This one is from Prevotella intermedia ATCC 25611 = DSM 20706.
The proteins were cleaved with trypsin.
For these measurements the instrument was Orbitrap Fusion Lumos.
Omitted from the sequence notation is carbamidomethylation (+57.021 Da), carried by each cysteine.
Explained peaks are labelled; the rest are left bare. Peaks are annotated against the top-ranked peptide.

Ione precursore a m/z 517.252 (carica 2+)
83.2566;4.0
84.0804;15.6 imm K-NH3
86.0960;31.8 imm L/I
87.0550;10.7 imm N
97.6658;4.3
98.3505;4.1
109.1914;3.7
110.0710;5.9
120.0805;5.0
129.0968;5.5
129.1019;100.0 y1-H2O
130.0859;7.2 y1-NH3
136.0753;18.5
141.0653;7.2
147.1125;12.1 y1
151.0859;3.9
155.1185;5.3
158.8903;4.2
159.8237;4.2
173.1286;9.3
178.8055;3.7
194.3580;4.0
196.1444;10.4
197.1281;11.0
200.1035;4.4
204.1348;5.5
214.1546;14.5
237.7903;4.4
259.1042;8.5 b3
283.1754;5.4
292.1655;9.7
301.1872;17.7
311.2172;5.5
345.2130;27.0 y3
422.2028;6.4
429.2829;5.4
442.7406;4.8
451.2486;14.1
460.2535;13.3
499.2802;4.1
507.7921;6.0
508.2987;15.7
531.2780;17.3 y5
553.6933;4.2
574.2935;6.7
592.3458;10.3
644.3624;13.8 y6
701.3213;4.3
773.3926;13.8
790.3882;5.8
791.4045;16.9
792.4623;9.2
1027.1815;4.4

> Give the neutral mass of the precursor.
Multiplying (m/z − 1.00728) by 2 gives a neutral mass of 1032.489 Da.

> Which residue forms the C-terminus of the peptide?
K, lysine.

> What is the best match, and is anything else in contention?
{"GSNMLGEPTK": "98%"}
Probable co-eluting peptide: QISIYKPGK (2+), giving y2 204.1348, y3 301.1872, y4 429.2829, y5 592.3458, y7 792.4623